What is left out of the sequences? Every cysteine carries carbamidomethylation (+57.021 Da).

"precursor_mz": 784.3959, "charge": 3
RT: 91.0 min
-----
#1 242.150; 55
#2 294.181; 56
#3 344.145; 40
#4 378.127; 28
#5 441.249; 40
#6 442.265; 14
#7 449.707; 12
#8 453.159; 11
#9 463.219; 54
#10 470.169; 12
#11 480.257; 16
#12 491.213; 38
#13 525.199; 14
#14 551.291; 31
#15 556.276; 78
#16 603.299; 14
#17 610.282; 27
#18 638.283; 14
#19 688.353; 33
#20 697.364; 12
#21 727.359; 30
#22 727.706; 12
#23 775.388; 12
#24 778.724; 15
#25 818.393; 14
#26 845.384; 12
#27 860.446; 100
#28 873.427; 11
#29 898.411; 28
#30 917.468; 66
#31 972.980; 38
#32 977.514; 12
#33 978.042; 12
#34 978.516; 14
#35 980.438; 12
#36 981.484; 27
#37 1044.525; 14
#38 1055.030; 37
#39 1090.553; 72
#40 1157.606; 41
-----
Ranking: {"AVAFQNPQTHVIENLHAAAYR with an M+1 precursor": 0.90}
PTMs: none
Explained intensity: 47%
Source protein: Cytochrome b-c1 complex subunit 2, mitochondrial (UQCRC2, P22695)
Protein positions: 163-183
Organism: Homo sapiens
Precursor neutral mass: 2350.166 Da (M+1 peak)
What each peak is: 242.15 = b3, 480.26 = y4, 551.29 = y5, 688.35 = y6, 697.36 = y12(2+), 775.39 = b14(2+), 860.45 = y15(2+), 917.47 = y16(2+), 972.98 = y17-NH3(2+), 981.48 = y17(2+), 1044.53 = y9, 1055.03 = y18(2+), 1090.55 = y19(2+), 1157.61 = y10

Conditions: Biological source: Homo sapiens. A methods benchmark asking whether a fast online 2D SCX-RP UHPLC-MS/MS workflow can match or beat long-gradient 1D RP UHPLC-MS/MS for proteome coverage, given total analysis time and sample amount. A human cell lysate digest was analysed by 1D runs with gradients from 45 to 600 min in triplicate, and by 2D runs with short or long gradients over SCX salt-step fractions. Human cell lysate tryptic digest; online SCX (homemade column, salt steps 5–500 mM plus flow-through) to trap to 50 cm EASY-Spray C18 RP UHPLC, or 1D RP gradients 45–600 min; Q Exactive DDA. Sample conditions: material: cell lysate tryptic digest; method: 1D RP UHPLC-MS/MS, 240 min gradient. The proteins had been digested by trypsin. Precursors were fragmented using HCD.